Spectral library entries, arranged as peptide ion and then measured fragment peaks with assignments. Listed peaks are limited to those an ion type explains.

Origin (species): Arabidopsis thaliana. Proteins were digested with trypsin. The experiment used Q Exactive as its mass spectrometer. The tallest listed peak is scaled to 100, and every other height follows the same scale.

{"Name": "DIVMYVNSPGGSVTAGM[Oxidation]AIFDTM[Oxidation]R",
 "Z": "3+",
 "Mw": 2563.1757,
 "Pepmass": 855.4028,
 "ions": {"1642.774": [30, "y16"], "1245.564": [73, "y11"], "1181.567": [76, "y11-CH4SO"], "1144.506": [22, "y10"], "1080.520": [47, "y10-CH4SO"], "1073.478": [75, "y9"], "1016.473": [23, "y8"], "1009.486": [85, "y9-CH4SO"], "922.439": [15, "b8"], "869.416": [69, "y7"], "821.892": [53, "y16 2+"], "805.420": [28, "y7-CH4SO"], "798.390": [52, "y6"], "789.888": [59, "y16-CH4SO 2+"], "734.383": [32, "y6-CH4SO"], "721.360": [26, "b6"], "685.299": [95, "y5"], "538.226": [35, "y4"], "423.203": [24, "y3"], "394.180": [13, "internal-VMY"], "328.193": [100, "b3"]}}
Assignment confidence: 0.99

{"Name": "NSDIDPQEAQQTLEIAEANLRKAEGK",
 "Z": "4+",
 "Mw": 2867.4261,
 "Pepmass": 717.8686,
 "ions": {"1642.920": [14, "y15"], "1541.868": [10, "y14"], "1428.794": [32, "y13"], "1299.739": [41, "y12"], "1186.661": [77, "y11"], "1168.635": [13, "y11-H2O"], "1162.617": [22, "y21 2+"], "1153.609": [7, "y21-H2O 2+"], "1115.621": [36, "y10"], "1114.090": [8, "y20 2+"], "1105.587": [9, "y20-NH3 2+"], "1050.064": [57, "y19 2+"], "1041.055": [31, "y19-H2O 2+"], "986.581": [20, "y9"], "985.549": [73, "y18 2+"], "976.524": [16, "y18-H2O 2+"], "950.022": [44, "y17 2+"], "941.512": [48, "y17-NH3 2+"], "915.547": [12, "y8"], "899.378": [19, "b8"], "885.997": [76, "y16 2+"], "881.379": [7, "b8-H2O"], "876.983": [57, "y16-H2O 2+"], "821.963": [100, "y15 2+"], "812.957": [15, "y15-H2O 2+"], "775.416": [51, "y21 3+"], "771.438": [68, "y14 2+"], "752.322": [4, "b7-H2O"], "714.900": [75, "y13 2+"], "705.892": [21, "y13-H2O 2+"], "688.420": [5, "y6"], "682.319": [4, "internal-PQEAQQ"], "650.379": [48, "y12 2+"], "641.363": [6, "y12-H2O 2+"], "593.832": [33, "y11 2+"], "584.821": [46, "y11-H2O 2+"], "545.217": [26, "b5"], "454.234": [7, "internal-IDPQ"], "430.196": [11, "b4"], "355.163": [14, "internal-PQE"]}}
Assignment confidence: 0.99

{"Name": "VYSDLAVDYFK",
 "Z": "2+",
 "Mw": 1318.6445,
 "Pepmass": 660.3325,
 "ions": {"1220.587": [25, "y10"], "1057.524": [100, "y9"], "970.491": [19, "y8"], "855.464": [20, "y7"], "742.380": [28, "y6"], "671.343": [18, "y5"], "572.274": [21, "y4"], "457.247": [16, "y3"]}}
Assignment confidence: 0.99

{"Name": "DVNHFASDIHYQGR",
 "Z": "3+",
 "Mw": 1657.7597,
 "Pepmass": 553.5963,
 "ions": {"1046.508": [24, "y9"], "999.467": [19, "b9"], "975.467": [12, "y8"], "886.369": [40, "b8"], "773.397": [16, "y6"], "684.313": [6, "b6"], "665.818": [13, "y11 2+"], "660.323": [49, "y5"], "613.267": [7, "b5"], "597.292": [39, "y10 2+"], "547.922": [21, "p-NH3 3+"], "523.264": [100, "y4"], "488.240": [12, "y8 2+"], "466.208": [15, "b4"], "387.211": [38, "y6 2+"], "360.195": [24, "y3"], "330.664": [59, "y5 2+"]}}
Assignment confidence: 0.99